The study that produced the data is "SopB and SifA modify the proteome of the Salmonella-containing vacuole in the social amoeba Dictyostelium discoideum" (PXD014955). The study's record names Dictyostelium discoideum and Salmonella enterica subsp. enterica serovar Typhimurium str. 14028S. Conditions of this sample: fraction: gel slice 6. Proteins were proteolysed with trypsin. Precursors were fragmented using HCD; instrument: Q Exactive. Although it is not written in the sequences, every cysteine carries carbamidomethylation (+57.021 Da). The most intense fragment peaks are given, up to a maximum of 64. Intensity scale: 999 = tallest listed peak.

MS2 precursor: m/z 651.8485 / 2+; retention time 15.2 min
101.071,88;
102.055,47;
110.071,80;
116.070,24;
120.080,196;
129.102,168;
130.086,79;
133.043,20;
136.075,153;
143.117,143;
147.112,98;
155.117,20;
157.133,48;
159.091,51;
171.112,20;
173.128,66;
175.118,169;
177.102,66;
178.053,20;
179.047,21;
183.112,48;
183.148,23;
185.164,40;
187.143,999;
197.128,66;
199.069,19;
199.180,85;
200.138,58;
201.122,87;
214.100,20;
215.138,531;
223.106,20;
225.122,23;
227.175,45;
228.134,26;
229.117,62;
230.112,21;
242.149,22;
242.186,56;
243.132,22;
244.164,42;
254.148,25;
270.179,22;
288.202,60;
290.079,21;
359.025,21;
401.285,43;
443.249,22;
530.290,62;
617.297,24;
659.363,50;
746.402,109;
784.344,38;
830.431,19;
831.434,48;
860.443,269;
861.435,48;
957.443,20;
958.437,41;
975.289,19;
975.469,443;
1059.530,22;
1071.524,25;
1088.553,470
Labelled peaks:
175.118  y1
288.202  y2
401.285  y3
659.363  y5
746.402  y6
860.443  y7
975.469  y8
1088.553  y9
215.138  b2
443.249  b4
958.437  y8-NH3
1071.524  y9-NH3
197.128  b2-H2O
187.143  a2
199.180  int LL-CO
201.122  int LD-CO
225.122  int EI-H2O
227.175  int LL
229.117  int LD
243.132  int EI
102.055  imm(E)
Suggested sequence: TLLDNSEEILR
Reliability: 0.99
Modifications: none
Monoisotopic mass: 1301.6827 Da
Precursor mass error: -0.2 ppm
Explained intensity: 63%
Cleavages seen: 8 of 10
Protein: Uncharacterized protein (DDB_G0279701, Q54WE6)
Location: 249-259
Organism: Dictyostelium discoideum
Neutral mass: 1301.682 Da